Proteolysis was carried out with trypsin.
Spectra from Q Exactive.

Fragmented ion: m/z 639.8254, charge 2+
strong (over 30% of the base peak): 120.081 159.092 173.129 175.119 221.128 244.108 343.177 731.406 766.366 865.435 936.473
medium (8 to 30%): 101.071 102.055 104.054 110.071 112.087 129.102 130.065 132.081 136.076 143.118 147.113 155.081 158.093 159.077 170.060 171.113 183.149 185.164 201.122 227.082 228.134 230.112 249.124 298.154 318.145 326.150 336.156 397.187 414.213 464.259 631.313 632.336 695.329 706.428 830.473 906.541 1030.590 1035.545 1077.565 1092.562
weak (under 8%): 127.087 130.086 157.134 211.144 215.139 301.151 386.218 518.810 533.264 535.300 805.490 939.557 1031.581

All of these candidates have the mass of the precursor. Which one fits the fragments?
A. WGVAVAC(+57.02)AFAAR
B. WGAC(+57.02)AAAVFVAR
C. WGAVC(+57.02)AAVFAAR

A
Per candidate, the matched b and y ions number 12 for A, 4 for B and 7 for C.

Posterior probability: 0.99
Fragment matches: 112.087 -> Imm-R-NH3; 120.081 -> Imm-F; 143.118 -> internal VA-CO; 158.093 -> y1-NH3; 159.092 -> Imm-W; 171.113 -> internal VA; 175.119 -> y1; 228.134 -> internal GVA; 244.108 -> b2; 343.177 -> b3; 386.218 -> a4; 414.213 -> b4; 464.259 -> y4; 535.300 -> y5; 631.313 -> prec-NH3 2+; 695.329 -> y6; 766.366 -> y7; 865.435 -> y8; 936.473 -> y9; 1035.545 -> y10; 1092.562 -> y11